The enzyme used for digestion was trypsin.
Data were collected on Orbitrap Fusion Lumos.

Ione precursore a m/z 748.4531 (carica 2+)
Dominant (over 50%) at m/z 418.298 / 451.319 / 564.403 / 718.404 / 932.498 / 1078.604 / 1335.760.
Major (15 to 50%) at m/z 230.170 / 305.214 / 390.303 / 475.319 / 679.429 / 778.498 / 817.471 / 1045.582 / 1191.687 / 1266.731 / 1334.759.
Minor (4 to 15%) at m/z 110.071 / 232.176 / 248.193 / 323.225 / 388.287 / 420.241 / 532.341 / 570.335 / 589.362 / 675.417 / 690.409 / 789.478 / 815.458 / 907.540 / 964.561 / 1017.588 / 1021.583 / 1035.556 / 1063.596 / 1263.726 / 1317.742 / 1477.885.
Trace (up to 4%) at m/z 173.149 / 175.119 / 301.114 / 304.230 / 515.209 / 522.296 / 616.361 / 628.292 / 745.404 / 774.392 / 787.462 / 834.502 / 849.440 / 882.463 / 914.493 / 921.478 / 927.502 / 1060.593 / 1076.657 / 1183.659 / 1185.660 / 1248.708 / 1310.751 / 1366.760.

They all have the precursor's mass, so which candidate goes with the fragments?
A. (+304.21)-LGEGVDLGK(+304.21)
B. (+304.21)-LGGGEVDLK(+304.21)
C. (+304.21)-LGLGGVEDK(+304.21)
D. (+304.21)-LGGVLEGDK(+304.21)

B ((+304.21)-LGGGEVDLK(+304.21)).

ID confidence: 0.99
Ions assigned: 301.114 is internal GGGE, 305.214 is cleaved tag, 390.303 is a1, 418.298 is b1, 451.319 is y1, 475.319 is b2, 532.341 is b3, 564.403 is y2, 589.362 is b4, 679.429 is y3, 690.409 is a5, 718.404 is b5, 778.498 is y4, 789.478 is a6, 817.471 is b6, 907.540 is y5, 914.493 is b7-H2O, 932.498 is b7, 964.561 is y6, 1017.588 is a8, 1021.583 is y7, 1045.582 is b8, 1060.593 is y8-H2O, 1078.604 is y8